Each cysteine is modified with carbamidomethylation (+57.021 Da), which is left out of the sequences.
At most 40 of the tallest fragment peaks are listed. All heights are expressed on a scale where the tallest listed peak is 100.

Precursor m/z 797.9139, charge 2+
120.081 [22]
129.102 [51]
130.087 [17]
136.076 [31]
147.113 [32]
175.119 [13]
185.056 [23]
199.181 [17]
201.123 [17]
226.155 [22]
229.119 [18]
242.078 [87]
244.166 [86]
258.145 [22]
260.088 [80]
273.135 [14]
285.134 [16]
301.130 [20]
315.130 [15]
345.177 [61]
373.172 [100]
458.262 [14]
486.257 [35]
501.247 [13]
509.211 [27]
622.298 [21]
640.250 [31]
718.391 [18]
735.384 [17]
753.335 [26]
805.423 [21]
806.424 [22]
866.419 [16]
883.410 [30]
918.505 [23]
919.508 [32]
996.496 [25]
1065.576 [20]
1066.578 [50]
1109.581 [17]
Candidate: DSGLIILGHNEAMPK
Reliability: firm
Mods: none; Chemical formula: C69H115N19O22S; Explained intensity: 59%; Cleavages seen: 7 of 14; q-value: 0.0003; Protein match: Chemotaxis protein CheW (cheW-1, F7IUZ1); Protein positions: 412-426; Taxon: Treponema denticola; Measured neutral mass: 1593.813 Da; Order not shown by the fragments: D1-G3, G8-M13
Peak labels:
b4: 373.172
b3-H2O: 242.078
y2: 244.166
b3: 260.088
a4: 345.177
y1-H2O: 129.102
b5: 486.257
y1: 147.113
y8: 883.410
y9: 996.496
b2-H2O: 185.056
y2-H2O: 226.155
internal SGL: 258.145
y10: 1109.581
y1-NH3: 130.087
internal NEA: 315.130
a5: 458.262

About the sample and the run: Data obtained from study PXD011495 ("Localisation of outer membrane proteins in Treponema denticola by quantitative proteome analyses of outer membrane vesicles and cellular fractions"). Species: Treponema denticola ATCC 35405. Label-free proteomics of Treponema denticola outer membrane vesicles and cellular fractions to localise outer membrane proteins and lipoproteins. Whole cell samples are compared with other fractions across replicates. Sample conditions: strain: ATCC 35405. For digestion, trypsin was used. Peptides were fragmented with HCD and the spectra were recorded on Q Exactive.